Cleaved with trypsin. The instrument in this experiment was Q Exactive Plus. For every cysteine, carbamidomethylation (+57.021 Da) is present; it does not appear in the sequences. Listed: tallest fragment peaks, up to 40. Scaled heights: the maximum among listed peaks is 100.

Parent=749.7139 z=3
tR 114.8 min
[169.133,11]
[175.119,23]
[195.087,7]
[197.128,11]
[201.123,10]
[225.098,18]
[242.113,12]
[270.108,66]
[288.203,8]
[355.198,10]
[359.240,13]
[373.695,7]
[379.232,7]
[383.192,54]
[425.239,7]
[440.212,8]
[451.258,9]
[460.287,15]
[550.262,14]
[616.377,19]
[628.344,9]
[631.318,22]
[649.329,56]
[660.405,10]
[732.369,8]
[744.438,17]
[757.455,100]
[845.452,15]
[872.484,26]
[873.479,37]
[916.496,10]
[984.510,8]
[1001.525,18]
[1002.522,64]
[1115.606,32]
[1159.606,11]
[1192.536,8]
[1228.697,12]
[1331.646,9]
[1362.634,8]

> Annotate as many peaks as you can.
int VP-CO = 169.133, y1 = 175.119, int VP = 197.128, int SL = 201.123, b2 = 225.098, y2 = 288.203, y3 = 359.240, b7++ = 373.695, y7++ = 379.232, int PLDV = 425.239, int PVAGD = 440.212, y4 = 460.287, b5 = 550.262, b6-H2O = 631.318, b6 = 649.329, y6 = 660.405, y7 = 757.455, b8 = 845.452, y8 = 872.484, b9 = 916.496, y9 = 1001.525, y11 = 1159.606, y13 = 1331.646

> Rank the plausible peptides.
HSPLDVPVAGDGTEDPSLTALR
How sure: 99%